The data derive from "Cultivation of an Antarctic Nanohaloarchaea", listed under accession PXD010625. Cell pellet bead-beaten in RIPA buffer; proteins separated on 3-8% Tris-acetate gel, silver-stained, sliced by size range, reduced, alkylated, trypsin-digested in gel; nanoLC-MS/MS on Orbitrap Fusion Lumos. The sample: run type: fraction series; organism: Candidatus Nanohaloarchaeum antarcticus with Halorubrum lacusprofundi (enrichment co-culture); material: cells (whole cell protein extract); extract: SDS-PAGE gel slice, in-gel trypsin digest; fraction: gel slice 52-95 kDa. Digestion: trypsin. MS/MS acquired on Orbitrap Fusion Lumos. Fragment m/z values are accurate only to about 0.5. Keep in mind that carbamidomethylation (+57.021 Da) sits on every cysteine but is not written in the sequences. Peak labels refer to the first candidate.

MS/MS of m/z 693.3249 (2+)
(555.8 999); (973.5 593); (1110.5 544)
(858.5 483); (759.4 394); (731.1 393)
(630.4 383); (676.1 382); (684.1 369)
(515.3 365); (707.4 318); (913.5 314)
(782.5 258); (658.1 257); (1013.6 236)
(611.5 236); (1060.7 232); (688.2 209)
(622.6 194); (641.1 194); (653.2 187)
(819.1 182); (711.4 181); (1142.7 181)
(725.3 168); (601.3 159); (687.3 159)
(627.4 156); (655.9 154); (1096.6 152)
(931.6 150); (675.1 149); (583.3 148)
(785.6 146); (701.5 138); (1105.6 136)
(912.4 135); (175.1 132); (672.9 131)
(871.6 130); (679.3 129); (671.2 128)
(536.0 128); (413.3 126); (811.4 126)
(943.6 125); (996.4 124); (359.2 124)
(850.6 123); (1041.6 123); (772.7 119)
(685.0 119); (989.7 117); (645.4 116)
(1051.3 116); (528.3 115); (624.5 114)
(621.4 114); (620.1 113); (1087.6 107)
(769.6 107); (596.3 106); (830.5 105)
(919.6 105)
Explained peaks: 175.1 y1, 359.2 y3, 515.3 y5, 630.4 y6, 759.4 y7, 858.5 y8, 973.5 y9, 1110.5 y10, 555.8 y10 2+, 620.1 y11 2+, 413.3 b3, 528.3 b4, 627.4 b5, 684.1 precursor-H2O 2+
Hits:
1) FQHDVEDGVSPR, 0.99
Monoisotopic mass: 1384.6371 Da | Precursor error: -1.4 ppm | Order taken from the database: G8-V9, S10-P11